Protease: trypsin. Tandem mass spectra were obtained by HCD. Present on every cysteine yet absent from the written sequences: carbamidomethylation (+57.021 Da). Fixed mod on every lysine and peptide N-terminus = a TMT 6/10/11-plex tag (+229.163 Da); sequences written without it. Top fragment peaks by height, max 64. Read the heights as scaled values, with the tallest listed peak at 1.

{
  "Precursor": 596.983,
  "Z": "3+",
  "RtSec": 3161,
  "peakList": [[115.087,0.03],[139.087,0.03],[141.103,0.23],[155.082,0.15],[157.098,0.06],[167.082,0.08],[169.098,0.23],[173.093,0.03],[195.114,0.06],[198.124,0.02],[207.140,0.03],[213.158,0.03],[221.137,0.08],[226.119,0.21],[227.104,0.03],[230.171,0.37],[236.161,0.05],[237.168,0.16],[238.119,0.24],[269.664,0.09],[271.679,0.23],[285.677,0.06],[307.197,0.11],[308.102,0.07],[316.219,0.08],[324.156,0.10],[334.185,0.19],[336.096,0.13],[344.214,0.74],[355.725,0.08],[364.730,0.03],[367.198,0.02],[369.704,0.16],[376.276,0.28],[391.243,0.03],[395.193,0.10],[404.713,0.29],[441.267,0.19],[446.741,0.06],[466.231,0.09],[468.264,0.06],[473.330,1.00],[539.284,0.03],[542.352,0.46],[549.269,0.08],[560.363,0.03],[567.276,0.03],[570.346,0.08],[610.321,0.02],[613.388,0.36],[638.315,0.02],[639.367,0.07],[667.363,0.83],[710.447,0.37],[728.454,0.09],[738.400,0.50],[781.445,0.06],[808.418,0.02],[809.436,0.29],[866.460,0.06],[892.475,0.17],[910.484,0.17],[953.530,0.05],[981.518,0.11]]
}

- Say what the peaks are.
  y1 +K (376.276), y2 +P (473.330), y2^2 (237.168), y5 +PAS(ph) (808.418), y5^2 (404.713), b1 +N (344.214), b2 +P (441.267), b4 +PE (667.363), b5 +A (738.400), b6 +A (809.436), b7 +T (910.484), b8 +A (981.518), y3-98 (542.352), y3-98^2 (271.679), y4-98 (613.388), y4-98^2 (307.197), y5-98 (710.447), y5-98^2 (355.725), y6-98^2 (391.243), b7-18 (892.475), a1 (316.219), a4 (639.367), a6 (781.445), a8 (953.530), internal AP-28 (141.103), internal AT-18 (155.082), internal AP (169.098), internal AT (173.093), internal PP (195.114), internal PE (227.104), internal PPE (324.156), internal PAS(ph) (336.096), internal PPEA (395.193), internal PPEAA (466.231), internal PPEAAT (567.276), whole tag (230.171)

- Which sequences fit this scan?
  * NPPEAATAPAS(ph)PK (99%)

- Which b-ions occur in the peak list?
  b1, b2, b4, b5, b6, b7 and b8.